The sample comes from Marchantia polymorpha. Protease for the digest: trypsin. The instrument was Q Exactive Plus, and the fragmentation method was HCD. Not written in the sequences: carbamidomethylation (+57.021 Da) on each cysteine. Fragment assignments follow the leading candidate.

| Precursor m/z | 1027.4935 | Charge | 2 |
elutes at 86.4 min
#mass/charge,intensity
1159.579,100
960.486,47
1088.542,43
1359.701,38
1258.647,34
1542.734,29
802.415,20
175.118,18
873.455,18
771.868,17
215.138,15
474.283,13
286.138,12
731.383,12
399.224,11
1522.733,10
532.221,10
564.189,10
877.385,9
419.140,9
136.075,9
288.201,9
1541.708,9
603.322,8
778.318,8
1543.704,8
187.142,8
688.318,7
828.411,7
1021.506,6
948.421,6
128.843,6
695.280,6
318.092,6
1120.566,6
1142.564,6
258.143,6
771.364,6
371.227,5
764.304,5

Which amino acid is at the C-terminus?
R, that is, arginine.

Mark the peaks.
| m/z | ion |
|---|---|
| 175.118 | y1 |
| 288.201 | y2 |
| 474.283 | y3 |
| 603.322 | y4 |
| 731.383 | y5 |
| 802.415 | y6 |
| 873.455 | y7 |
| 960.486 | y8 |
| 1088.542 | y9 |
| 1159.579 | y10 |
| 1258.647 | y11 |
| 1359.701 | y12 |
| 215.138 | b2 |
| 532.221 | b5 |
| 695.280 | b6 |
| 778.318 | b7-18 |
| 877.385 | b8-18 |
| 948.421 | b9-18 |
| 187.142 | a2 |
| 318.092 | int SDD |
| 419.140 | int TSDD |
| 136.075 | imm(Y) |

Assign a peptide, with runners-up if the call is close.
LTSDDYTVAQSAAQEWLR
Confidence: confident, 99%

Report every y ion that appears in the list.
y1, y2, y3, y4, y5, y6, y7, y8, y9, y10, y11 and y12.